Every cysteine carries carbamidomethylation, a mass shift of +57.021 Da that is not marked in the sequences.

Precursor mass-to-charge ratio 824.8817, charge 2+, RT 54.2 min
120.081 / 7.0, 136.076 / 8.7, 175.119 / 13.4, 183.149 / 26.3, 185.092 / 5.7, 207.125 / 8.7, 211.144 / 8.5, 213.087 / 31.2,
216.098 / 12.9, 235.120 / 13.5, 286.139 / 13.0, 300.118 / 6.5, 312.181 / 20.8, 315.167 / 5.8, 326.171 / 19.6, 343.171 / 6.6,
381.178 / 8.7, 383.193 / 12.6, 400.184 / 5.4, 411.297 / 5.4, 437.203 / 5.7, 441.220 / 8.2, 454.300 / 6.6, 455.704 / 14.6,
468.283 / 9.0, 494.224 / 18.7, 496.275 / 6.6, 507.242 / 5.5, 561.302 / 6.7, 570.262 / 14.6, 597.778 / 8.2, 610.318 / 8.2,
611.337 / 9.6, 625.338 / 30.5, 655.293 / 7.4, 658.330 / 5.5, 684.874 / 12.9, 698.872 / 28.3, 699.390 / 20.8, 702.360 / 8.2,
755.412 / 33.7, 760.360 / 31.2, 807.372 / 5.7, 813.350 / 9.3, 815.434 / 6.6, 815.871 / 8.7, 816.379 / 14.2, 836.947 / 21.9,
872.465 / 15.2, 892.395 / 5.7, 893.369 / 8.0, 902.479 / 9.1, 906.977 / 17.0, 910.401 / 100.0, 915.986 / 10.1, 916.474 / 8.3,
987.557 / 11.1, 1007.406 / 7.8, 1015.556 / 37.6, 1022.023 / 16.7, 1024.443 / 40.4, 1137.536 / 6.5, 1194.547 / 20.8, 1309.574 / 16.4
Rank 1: EPIDGLNPNEEEHR, confident, 99%
Chemical formula: C68H105N21O27
Precursor mass error: -0.0 ppm
Explained intensity: 50%
Measured neutral mass: 1647.749 Da
Fragment annotation:
y1: 175.119
internal PI-CO: 183.149
internal PI: 211.144
internal IDG: 286.139
y2: 312.181
internal PID: 326.171
internal PIDG: 383.193
internal DGLN: 400.184
b4-H2O: 437.203
y3: 441.220
y7++: 455.704
b5-H2O: 494.224
internal PIDGL: 496.275
y4: 570.262
y10++: 597.778
internal PIDGLN: 610.318
y11++: 655.293
y13++: 760.360
y6: 813.350
precursor-H2O++: 815.871
precursor-H2O++ iso1: 816.379
y7-H2O: 892.395
y7-NH3: 893.369
y7: 910.401
y8: 1024.443
y9: 1137.536
y10: 1194.547
y11: 1309.574

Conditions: Sample origin: Homo sapiens. The fragments were produced by HCD.